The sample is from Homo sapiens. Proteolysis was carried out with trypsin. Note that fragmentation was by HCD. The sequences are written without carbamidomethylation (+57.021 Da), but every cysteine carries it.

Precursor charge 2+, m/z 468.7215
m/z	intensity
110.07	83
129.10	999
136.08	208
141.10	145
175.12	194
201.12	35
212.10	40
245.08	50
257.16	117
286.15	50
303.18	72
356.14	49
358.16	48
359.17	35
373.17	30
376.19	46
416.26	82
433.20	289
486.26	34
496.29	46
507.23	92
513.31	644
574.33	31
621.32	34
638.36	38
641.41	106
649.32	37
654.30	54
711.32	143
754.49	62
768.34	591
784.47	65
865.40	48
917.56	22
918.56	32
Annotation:
ion	m/z
a2	141.10
y1	175.12
int(PGG)	212.10
y3-NH3	359.17
y3	376.19
y8++	433.20
y4	507.23
y5	654.30
y6	711.32
y7	768.34
y8	865.40
First choice: APGGFMSNR
Match confidence: 99%
Chemical formula: C39H61N13O12S; Monoisotopic mass: 935.4283 Da; Mass error: +0.1 ppm; Intensity explained: 36%; Cleavages seen: 7 of 8; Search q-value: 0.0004; Protein's organism: Homo sapiens; Order not fixed by the main ion series: S7-N8